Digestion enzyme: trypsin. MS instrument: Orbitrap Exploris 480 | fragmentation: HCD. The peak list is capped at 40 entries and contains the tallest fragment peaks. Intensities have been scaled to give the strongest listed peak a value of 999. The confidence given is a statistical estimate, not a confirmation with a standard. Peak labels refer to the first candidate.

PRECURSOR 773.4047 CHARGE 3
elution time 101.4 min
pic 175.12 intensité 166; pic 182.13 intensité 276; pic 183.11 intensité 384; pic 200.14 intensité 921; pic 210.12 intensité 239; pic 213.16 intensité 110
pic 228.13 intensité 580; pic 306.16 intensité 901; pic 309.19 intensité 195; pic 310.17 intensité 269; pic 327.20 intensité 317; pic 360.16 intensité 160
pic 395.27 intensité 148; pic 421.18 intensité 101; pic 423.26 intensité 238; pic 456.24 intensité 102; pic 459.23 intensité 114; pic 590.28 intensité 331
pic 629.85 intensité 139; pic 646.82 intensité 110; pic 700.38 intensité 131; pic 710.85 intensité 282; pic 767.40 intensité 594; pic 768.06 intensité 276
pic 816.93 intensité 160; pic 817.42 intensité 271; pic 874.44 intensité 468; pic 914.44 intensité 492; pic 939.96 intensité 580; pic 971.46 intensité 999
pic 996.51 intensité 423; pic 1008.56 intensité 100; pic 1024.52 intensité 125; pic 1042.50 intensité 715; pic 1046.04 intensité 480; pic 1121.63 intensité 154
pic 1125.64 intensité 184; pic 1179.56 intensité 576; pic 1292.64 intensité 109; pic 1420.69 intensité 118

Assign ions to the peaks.
y1 = 175.12 | y2 = 306.16 | y3 = 421.18 | y8 = 914.44 | y9 = 971.46 | y10 = 1042.50 | y11 = 1179.56 | y11++ = 590.28 | y12 = 1292.64 | y12++ = 646.82 | y14 = 1420.69 | y14++ = 710.85 | y15++ = 767.40 | y16++ = 816.93 | y17++ = 874.44 | y18++ = 939.96 | y19++ = 996.51 | y20++ = 1046.04 | b2 = 228.13 | b3 = 327.20 | b2-H2O = 210.12 | b3-H2O = 309.19 | b3-NH3 = 310.17 | b4-NH3 = 423.26 | b10-H2O = 1008.56 | b11-H2O = 1121.63 | b12-H2O++ = 629.85 | a2 = 200.14 | internal VL = 213.16 | internal LMD = 360.16 | internal VLMD = 459.23

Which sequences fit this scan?
#1 QVVLMDVLGAIHAGPPAVEDMR (high)

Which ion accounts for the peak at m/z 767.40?
The ion at m/z 767.40 is y15++, corresponding to the last 15 residues (LGAIHAGPPAVEDMR), charge 2+.

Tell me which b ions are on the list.
b2 and b3.

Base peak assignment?
You are looking at y9 at m/z 971.46, which corresponds to the last 9 residues (GPPAVEDMR), charge 1+.

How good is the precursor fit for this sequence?
The deviation from the calculated m/z of 773.4047 is 0.0 ppm.